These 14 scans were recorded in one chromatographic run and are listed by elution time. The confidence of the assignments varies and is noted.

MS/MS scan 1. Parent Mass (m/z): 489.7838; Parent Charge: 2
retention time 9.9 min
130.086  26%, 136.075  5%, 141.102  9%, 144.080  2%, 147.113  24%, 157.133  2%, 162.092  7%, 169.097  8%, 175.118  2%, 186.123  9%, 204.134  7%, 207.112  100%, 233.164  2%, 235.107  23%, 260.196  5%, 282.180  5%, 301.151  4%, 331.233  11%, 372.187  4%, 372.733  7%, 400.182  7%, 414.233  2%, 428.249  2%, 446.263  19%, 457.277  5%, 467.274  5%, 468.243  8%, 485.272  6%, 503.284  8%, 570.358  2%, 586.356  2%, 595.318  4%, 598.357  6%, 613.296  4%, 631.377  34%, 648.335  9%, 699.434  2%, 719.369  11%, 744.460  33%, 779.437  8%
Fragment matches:
m/z 130.086: y1-NH3
m/z 147.113: y1
m/z 207.112: a2
m/z 235.107: b2
m/z 260.196: y2
m/z 301.151: internal K[+57.0215]D
m/z 331.233: y3
m/z 372.187: internal K[+57.0215]DA
m/z 372.733: y6++
m/z 414.233: internal IK[+57.0215]D
m/z 428.249: y4-H2O
m/z 446.263: y4
m/z 485.272: internal IK[+57.0215]DA
m/z 631.377: y5
m/z 648.335: b5
m/z 719.369: b6
m/z 744.460: y6
Best candidate: SFIK[+57.0215]DALK (60%); alternatively SFIKD[+57.0215]ALK (15%)
The peaks do not settle the modification site.

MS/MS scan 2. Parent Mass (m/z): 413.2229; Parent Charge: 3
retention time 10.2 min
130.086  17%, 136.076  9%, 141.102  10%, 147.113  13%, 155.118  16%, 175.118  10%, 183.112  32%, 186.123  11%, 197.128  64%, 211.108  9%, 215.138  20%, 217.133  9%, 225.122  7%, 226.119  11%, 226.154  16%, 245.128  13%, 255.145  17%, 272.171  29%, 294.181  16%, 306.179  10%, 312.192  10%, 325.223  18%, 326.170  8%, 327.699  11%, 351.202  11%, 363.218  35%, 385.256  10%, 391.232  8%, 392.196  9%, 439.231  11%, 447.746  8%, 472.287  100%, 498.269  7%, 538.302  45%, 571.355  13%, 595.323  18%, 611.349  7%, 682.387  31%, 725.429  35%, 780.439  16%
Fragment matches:
m/z 130.086: y1-NH3
m/z 147.113: y1
m/z 215.138: a2
m/z 225.122: b2-H2O
m/z 294.181: y2
m/z 326.170: b3-H2O
m/z 392.196: internal PFF
m/z 439.231: y7-NH3++
m/z 447.746: y7++
m/z 498.269: y8++
m/z 538.302: y4
m/z 780.439: y6
Best candidate: EITNGK[+57.0215]PFFK (70%)

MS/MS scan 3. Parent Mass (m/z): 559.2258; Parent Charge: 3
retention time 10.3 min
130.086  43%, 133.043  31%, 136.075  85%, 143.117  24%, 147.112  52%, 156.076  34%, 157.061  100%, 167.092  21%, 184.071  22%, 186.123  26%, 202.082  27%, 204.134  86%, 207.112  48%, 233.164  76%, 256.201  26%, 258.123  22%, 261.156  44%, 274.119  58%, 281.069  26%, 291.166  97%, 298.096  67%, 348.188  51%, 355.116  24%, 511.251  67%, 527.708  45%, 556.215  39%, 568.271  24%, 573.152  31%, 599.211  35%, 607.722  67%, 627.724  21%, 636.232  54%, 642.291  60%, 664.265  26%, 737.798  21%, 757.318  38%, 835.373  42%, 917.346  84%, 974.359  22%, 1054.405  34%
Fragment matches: none made
Best candidate: no confident match

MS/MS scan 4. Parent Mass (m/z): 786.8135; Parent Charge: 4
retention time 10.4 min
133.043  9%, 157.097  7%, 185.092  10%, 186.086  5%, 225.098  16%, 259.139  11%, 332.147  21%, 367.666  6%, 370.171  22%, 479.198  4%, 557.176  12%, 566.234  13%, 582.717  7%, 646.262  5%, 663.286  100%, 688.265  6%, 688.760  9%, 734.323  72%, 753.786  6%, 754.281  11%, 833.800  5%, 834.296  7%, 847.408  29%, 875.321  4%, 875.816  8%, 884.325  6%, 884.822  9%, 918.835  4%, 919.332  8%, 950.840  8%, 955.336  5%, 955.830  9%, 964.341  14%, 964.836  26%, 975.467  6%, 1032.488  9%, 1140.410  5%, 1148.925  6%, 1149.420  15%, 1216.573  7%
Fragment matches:
m/z 133.043: Imm-C(cam)
m/z 157.097: internal PS-CO
m/z 185.092: internal PS
m/z 186.086: internal GQ
m/z 225.098: b2
m/z 332.147: y6++
m/z 367.666: y7++
m/z 370.171: internal PSGQ
m/z 479.198: y4
m/z 557.176: b5
m/z 566.234: y5
m/z 582.717: b10++
m/z 646.262: y6-NH3
m/z 663.286: y6
m/z 688.265: b12++
m/z 734.323: y7
m/z 753.786: b13++
m/z 754.281: b13++ M+1
m/z 833.800: b14++
m/z 834.296: b14++ M+1
m/z 847.408: y8
m/z 875.321: b15-H2O++
m/z 875.816: b15-NH3++
m/z 884.325: b15++
m/z 884.822: b15++ M+1
m/z 955.336: b16-H2O++
m/z 955.830: b16-NH3++
m/z 964.341: b16++
m/z 964.836: b16++ M+1
m/z 975.467: y9
m/z 1032.488: y10
m/z 1140.410: b20-NH3++
m/z 1148.925: b20++
m/z 1149.420: b20++ M+1
m/z 1216.573: y12
Best candidate: HSC[+57.0215]GDGFC[+57.0215]SRPNMC[+57.0215]TC[+57.0215]PSGQIAPSC[+57.0215]GSR via the M+1 peak (75%); alternatively HSC[+57.0215]GDGFC[+57.0215]SRPN[+0.9840]MC[+57.0215]TC[+57.0215]PSGQIAPSC[+57.0215]GSR (15%)
The extra dalton could be deamidation or an isotope peak.

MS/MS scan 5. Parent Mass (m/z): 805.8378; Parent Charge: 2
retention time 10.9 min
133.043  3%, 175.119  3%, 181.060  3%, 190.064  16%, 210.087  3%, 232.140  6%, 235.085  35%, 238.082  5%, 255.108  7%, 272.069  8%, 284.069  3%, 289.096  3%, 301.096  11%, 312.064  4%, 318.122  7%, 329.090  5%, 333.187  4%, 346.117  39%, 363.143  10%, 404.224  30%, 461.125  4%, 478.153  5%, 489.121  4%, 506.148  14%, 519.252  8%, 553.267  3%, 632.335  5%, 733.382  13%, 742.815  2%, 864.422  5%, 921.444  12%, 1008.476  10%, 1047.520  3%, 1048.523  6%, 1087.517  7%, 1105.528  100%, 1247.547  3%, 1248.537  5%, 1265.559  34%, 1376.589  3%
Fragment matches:
m/z 133.043: Imm-C(cam)
m/z 175.119: y1
m/z 190.064: a1
m/z 232.140: y2
m/z 289.096: internal QC[+57.0215]
m/z 318.122: a2
m/z 329.090: b2-NH3
m/z 333.187: y3
m/z 346.117: b2
m/z 404.224: y4
m/z 478.153: a3
m/z 489.121: b3-NH3
m/z 506.148: b3
m/z 519.252: y5
m/z 553.267: y11++
m/z 632.335: y6
m/z 733.382: y7
m/z 864.422: y8
m/z 921.444: y9
m/z 1008.476: y10
m/z 1087.517: y11-H2O
m/z 1105.528: y11
m/z 1247.547: y12-H2O
m/z 1248.537: y12-NH3
m/z 1265.559: y12
m/z 1376.589: y13-NH3
Best candidate: [+57.0215]-C[+57.0215]QC[+57.0215]PSGMTLDATGR (75%)

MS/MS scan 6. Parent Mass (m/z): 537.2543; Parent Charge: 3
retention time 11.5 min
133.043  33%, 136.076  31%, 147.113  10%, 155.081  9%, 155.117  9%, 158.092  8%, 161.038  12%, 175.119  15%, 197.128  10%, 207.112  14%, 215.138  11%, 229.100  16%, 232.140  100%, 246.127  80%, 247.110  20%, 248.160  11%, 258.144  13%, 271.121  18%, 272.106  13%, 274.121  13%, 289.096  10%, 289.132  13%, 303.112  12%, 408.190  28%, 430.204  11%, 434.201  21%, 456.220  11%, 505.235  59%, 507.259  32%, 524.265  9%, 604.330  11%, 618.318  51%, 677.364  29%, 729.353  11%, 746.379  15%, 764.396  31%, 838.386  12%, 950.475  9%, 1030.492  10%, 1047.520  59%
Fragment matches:
m/z 133.043: Imm-C(cam)
m/z 147.113: y1
m/z 248.160: y2
m/z 408.190: y3
m/z 507.259: y4
m/z 677.364: y6
m/z 746.379: y7-H2O
m/z 764.396: y7
Best candidate: QMC[+57.0215]QGQLSGIVC[+57.0215]TK (90%)
Peptide ends: one end was not made by the enzyme
Probably mixed in: C[+57.0215]IC[+57.0215]KPGFQLASDGR (3+, m/z 536.93): y1 175.119, y2 232.140, b2 274.121, y4 434.201, y5 505.235, y6 618.318, y10 1047.520

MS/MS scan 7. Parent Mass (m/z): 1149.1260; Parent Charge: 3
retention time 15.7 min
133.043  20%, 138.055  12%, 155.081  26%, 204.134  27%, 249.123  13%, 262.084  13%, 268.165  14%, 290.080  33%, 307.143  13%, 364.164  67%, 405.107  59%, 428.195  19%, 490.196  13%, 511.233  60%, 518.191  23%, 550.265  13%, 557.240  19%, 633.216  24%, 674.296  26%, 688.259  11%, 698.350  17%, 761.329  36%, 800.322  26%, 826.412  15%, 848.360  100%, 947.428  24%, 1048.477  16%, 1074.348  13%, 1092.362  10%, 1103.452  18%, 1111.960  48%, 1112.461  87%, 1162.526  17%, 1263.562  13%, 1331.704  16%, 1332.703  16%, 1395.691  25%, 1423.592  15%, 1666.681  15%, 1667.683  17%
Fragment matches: none made
Best candidate: no reliable match

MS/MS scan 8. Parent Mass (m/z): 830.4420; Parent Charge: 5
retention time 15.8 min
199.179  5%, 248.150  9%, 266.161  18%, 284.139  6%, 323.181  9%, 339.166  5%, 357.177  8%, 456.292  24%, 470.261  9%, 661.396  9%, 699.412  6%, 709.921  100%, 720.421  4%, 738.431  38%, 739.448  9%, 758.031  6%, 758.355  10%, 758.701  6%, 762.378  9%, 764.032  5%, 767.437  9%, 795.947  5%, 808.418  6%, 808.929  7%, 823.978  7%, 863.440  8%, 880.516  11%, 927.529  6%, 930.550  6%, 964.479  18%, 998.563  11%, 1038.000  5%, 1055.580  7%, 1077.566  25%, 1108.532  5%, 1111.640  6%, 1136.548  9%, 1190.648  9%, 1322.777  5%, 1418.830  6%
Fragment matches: none made
Best candidate: unidentified

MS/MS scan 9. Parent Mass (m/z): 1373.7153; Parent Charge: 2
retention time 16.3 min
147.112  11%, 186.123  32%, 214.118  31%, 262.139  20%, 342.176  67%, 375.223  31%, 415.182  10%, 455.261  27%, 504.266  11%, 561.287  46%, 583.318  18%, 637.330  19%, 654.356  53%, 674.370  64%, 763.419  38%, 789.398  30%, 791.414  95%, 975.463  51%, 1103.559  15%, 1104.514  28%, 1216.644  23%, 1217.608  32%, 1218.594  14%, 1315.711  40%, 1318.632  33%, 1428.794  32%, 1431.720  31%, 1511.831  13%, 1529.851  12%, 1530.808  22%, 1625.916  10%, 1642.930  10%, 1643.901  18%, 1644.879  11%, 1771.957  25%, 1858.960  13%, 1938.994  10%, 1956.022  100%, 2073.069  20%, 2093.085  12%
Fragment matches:
m/z 147.112: y1
m/z 186.123: a2
m/z 214.118: b2
m/z 262.139: y2
m/z 342.176: b3
m/z 375.223: y3
m/z 415.182: internal GEDL
m/z 455.261: b4
m/z 504.266: y4
m/z 561.287: y5
m/z 583.318: b5
m/z 637.330: b6-NH3
m/z 654.356: b6
m/z 674.370: y6
m/z 763.419: a7
m/z 789.398: y7
m/z 791.414: b7
m/z 975.463: y9
m/z 1103.559: b10
m/z 1104.514: y10
m/z 1216.644: b11
m/z 1315.711: b12
m/z 1318.632: y12
m/z 1428.794: b13
m/z 1431.720: y13
m/z 1511.831: b14-H2O
m/z 1529.851: b14
m/z 1642.930: b15
m/z 1771.957: b16
m/z 1858.960: y17
m/z 1938.994: y18-NH3
m/z 1956.022: y18
m/z 2073.069: b19
m/z 2093.085: y19
Best candidate: [+57.0215]-GVQIQAHPSQLVLTLEGEDLGELDK (65%)

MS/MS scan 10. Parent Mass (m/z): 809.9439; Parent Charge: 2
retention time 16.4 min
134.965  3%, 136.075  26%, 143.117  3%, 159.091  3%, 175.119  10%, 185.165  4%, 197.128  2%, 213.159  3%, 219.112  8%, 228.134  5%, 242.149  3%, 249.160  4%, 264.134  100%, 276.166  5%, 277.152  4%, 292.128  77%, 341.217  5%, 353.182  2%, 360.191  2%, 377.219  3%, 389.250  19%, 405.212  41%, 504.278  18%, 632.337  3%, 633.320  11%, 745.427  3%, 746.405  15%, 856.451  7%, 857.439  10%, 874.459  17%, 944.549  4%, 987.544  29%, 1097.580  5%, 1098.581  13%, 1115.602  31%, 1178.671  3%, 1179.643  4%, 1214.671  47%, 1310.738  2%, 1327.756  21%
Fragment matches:
m/z 136.075: Imm-Y
m/z 175.119: y1
m/z 185.165: internal IV-CO
m/z 213.159: internal IV
m/z 228.134: internal VQ
m/z 242.149: internal QL
m/z 249.160: internal YI-CO
m/z 264.134: a2
m/z 276.166: y2
m/z 277.152: internal YI
m/z 292.128: b2
m/z 341.217: internal IVQ
m/z 377.219: a3
m/z 389.250: y3
m/z 405.212: b3
m/z 504.278: b4
m/z 632.337: b5
m/z 633.320: y5
m/z 745.427: b6
m/z 746.405: y6
m/z 856.451: b7-NH3
m/z 857.439: y7-NH3
m/z 874.459: y7
m/z 987.544: y8
m/z 1098.581: b9-NH3
m/z 1115.602: b9
m/z 1214.671: y10
m/z 1310.738: y11-NH3
m/z 1327.756: y11
Best candidate: [+57.0215]-AYIVQLQIEDLTR (70%)

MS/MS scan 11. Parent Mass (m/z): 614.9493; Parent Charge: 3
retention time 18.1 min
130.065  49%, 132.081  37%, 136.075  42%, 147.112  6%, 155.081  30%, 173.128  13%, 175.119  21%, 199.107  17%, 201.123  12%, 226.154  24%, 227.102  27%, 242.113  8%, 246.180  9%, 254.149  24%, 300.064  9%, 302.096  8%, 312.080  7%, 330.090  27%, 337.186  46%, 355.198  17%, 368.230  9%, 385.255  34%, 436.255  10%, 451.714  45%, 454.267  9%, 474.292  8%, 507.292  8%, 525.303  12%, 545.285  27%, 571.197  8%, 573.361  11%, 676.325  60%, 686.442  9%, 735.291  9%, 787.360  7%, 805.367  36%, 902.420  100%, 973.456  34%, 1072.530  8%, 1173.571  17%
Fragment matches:
m/z 155.081: internal PG
m/z 173.128: internal VT-CO
m/z 175.119: y1
m/z 199.107: internal PE-CO
m/z 201.123: internal VT
m/z 227.102: internal PE
m/z 242.113: internal SPG
m/z 254.149: internal PGV
m/z 302.096: a2
m/z 312.080: b2-H2O
m/z 330.090: b2
m/z 355.198: internal PGVT
m/z 368.230: y3-NH3
m/z 385.255: y3
m/z 451.714: y7++
m/z 454.267: internal PGVTV
m/z 525.303: internal PGVTVA
m/z 545.285: y4
m/z 571.197: b5
m/z 676.325: y5
m/z 787.360: y6-H2O
m/z 805.367: y6
m/z 902.420: y7
m/z 973.456: y8
m/z 1072.530: y9
m/z 1173.571: y10
Best candidate: C[+39.9949]WSPGVTVAPEMC[+57.0215]PIR (75%)

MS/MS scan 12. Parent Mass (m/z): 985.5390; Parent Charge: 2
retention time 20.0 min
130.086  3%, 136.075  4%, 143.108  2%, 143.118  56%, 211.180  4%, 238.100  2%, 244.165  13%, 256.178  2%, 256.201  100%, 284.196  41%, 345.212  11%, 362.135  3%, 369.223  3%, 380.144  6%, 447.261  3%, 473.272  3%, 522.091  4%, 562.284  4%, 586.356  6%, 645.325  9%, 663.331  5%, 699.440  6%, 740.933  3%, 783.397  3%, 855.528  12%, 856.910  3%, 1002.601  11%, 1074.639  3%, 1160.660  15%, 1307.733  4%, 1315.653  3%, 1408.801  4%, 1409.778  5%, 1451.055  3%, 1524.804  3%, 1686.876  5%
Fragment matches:
m/z 130.086: y1-NH3
m/z 136.075: Imm-Y
m/z 143.118: a1
m/z 244.165: y2
m/z 256.201: a2
m/z 284.196: b2
m/z 345.212: y3
m/z 362.135: internal YDT-H2O
m/z 380.144: internal YDT
m/z 447.261: b3
m/z 473.272: y4
m/z 562.284: b4
m/z 586.356: y5
m/z 645.325: b5-H2O
m/z 663.331: b5
m/z 699.440: y6
m/z 855.528: y8
m/z 1002.601: y9
m/z 1160.660: y11
m/z 1307.733: y12
m/z 1408.801: y13
m/z 1686.876: y15
Best candidate: [+57.0215]-LLYDTFSAFGVILQTPK (70%)

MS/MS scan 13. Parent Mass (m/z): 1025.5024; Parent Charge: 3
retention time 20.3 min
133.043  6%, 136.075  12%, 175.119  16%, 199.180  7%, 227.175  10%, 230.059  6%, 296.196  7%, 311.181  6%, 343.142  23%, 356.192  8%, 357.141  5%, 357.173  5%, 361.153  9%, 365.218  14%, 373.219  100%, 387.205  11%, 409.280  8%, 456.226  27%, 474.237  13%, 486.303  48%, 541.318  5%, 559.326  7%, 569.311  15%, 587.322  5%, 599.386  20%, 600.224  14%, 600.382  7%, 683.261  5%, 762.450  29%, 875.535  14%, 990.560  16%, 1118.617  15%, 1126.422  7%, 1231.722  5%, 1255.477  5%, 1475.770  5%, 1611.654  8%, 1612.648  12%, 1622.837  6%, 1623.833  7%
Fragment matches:
m/z 133.043: Imm-C(cam)
m/z 136.075: Imm-Y
m/z 175.119: y1
m/z 199.180: a2
m/z 227.175: b2
m/z 343.142: internal IC[+57.0215]S-H2O
m/z 356.192: y3-NH3
m/z 357.141: internal PGSD
m/z 361.153: internal IC[+57.0215]S
m/z 373.219: y3
m/z 387.205: b3
m/z 456.226: b4-H2O
m/z 474.237: b4
m/z 486.303: y4
m/z 559.326: a5
m/z 569.311: b5-H2O
m/z 587.322: b5
m/z 599.386: y5
m/z 762.450: y6
m/z 875.535: y7
m/z 990.560: y8
m/z 1118.617: y9
m/z 1475.770: y12
m/z 1622.837: y13
m/z 1623.833: y13 M+1
Best candidate: LIC[+57.0215]SIPGSDGADTYFDELQDIYLLPTR via the M+2 peak (99%)

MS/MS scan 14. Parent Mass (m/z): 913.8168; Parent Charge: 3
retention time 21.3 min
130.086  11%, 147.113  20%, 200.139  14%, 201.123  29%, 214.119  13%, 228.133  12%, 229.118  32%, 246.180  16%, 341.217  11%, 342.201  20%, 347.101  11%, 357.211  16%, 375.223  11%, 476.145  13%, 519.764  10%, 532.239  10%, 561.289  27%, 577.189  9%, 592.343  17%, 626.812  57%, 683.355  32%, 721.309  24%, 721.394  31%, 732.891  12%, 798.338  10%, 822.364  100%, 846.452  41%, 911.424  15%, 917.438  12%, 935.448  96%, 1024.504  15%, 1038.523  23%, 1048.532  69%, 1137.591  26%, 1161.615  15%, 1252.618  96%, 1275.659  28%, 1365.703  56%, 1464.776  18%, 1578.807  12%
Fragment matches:
m/z 130.086: y1-NH3
m/z 147.113: y1
m/z 200.139: internal NL-CO
m/z 201.123: a2
m/z 214.119: internal VN
m/z 228.133: internal NL
m/z 229.118: b2
m/z 246.180: y2
m/z 341.217: internal NLL
m/z 342.201: b3
m/z 347.101: internal C[+57.0215]GE
m/z 357.211: y3-H2O
m/z 375.223: y3
m/z 476.145: internal C[+57.0215]GEE
m/z 519.764: b8++
m/z 561.289: y5
m/z 592.343: b5
m/z 626.812: b10++
m/z 683.355: b11++
m/z 732.891: b12++
m/z 822.364: y7
m/z 846.452: b14++
m/z 917.438: y8-H2O
m/z 935.448: y8
m/z 1038.523: b8
m/z 1048.532: y9
m/z 1137.591: b9
m/z 1161.615: y10
m/z 1252.618: b10
m/z 1275.659: y11
m/z 1365.703: b11
m/z 1464.776: b12
m/z 1578.807: b13
Best candidate: DLLLHE[+57.0215]PYVDLVNLLLTC[+57.0215]GEEVK (30%); alternatively DLLLH[+57.0215]EPYVDLVNLLLTC[+57.0215]GEEVK (5%)
The peaks do not settle the modification site.

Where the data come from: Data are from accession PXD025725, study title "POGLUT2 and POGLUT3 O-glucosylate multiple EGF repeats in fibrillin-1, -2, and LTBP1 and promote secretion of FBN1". The sample is from Homo sapiens. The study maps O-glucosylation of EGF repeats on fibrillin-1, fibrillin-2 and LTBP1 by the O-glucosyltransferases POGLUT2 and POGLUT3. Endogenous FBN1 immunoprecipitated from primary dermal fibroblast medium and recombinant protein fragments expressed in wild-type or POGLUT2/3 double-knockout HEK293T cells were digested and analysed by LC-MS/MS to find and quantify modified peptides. Digestion: trypsin. Measured on Q Exactive (HCD).